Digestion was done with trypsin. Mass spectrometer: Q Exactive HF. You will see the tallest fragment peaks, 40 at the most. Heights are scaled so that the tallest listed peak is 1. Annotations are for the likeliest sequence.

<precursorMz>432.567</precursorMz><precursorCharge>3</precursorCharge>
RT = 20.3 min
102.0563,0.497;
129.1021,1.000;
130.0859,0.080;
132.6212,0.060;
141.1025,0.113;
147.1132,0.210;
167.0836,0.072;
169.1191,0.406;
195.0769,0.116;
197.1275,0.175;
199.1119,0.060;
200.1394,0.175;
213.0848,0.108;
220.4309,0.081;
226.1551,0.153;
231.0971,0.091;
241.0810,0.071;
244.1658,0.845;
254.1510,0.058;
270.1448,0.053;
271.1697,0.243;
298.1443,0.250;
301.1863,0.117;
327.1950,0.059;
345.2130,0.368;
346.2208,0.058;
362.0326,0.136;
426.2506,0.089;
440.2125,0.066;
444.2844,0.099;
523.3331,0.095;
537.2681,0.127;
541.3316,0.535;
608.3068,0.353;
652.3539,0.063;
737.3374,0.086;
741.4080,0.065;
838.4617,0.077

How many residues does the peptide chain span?
Its length is 12 residues.

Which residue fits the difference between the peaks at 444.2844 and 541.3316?
The residue matching the gap of 97.0472 is proline (P), residue mass 97.0528.

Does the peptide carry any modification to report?
No modifications to list.

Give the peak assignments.
102.0563 → a1
129.1021 → y1-H2O
130.0859 → y1-NH3
147.1132 → y1
197.1275 → int(PV)
200.1394 → int(AK)
226.1551 → y2-H2O
231.0971 → a2
241.0810 → b2-H2O
244.1658 → y2
271.1697 → y5++
345.2130 → y3
440.2125 → b4-H2O
444.2844 → y4
523.3331 → y5-H2O
537.2681 → b5-H2O
541.3316 → y5
608.3068 → b6-H2O
652.3539 → y6-H2O
737.3374 → b7-H2O
741.4080 → y7
838.4617 → y8

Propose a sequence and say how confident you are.
EEAKPAEPVTPK
Est. probability: 0.99